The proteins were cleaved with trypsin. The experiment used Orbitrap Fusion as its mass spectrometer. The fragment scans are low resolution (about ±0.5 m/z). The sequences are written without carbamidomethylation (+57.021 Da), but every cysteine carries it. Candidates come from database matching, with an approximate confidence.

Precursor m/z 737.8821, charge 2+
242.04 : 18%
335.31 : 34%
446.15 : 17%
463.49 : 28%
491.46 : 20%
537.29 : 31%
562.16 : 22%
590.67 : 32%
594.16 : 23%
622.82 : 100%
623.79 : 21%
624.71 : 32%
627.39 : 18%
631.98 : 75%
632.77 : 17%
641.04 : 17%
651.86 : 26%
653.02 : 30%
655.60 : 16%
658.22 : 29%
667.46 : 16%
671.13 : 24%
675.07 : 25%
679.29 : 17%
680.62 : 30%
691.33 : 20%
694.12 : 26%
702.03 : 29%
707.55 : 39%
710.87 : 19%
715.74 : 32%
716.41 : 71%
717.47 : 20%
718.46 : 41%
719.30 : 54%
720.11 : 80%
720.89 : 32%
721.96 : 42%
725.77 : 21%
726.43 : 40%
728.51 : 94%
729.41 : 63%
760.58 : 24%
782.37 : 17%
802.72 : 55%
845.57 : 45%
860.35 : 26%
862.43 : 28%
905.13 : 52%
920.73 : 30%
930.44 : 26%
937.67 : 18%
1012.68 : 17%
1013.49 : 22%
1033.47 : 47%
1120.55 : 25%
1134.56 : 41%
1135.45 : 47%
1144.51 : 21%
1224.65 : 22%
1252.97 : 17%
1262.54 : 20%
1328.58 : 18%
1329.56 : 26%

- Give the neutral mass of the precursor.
  A neutral mass of 1473.750 Da follows from (m/z − 1.00728) × 2.

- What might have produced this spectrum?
  VLQTQDDLVQGMK [almost certain, 98%]

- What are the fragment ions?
  335.31 -> y3, 562.16 -> y5, 1033.47 -> y9, 1134.56 -> y10, 1262.54 -> y11, 631.98 -> y11++, 1012.68 -> b9, 1328.58 -> b12, 446.15 -> y4-NH3, 667.46 -> b6-H2O, 782.37 -> b7-H2O, 728.51 -> prec-H2O++